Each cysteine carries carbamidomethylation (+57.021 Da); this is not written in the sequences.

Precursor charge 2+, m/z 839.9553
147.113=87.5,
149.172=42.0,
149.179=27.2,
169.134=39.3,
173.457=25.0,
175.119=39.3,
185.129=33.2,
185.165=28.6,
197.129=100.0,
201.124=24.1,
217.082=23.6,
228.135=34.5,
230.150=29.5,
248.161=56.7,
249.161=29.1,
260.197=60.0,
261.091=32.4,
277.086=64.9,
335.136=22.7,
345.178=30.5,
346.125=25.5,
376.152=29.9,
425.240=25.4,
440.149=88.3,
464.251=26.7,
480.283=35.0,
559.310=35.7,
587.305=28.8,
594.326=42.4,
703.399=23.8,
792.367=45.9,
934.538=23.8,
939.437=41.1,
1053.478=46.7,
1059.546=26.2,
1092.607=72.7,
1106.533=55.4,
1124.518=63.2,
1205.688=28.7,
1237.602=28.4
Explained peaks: 147.113: y1, 260.197: y2, 480.283: y4, 594.326: y5, 934.538: y8, 1092.607: y10, 1205.688: y11, 230.150: b2, 345.178: b3, 587.305: b5, 559.310: a5, 335.136: int. NGY, 346.125: int. TDE
Peptide call: KTDEIGTLNLNGYIK
Assignment confidence: confident
Also possible: n/a
Mods: none
Chemical formula: C74H123N19O25
Monoisotopic mass: 1677.8938 Da
Mass error: +1.4 ppm
Bonds covered: 9 of 14
Protein match: Efflux transporter, RND family, MFP subunit (HMPREF0397_1343, D5RDQ8)
Precursor neutral mass: 1677.896 Da
Stretches of unproven order: K1-T2, G6-T7, L8-L10, G12-Y13

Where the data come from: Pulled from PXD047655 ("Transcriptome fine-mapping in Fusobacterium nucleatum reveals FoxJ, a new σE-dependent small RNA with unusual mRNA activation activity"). Sample organism: Fusobacterium nucleatum subsp. nucleatum ATCC 23726. Experimental condition: strain: ATCC 23726; material: cells; genome: NZ_CP028109.1. Proteolysis was carried out with trypsin. Instrument and fragmentation method: Orbitrap Fusion, HCD.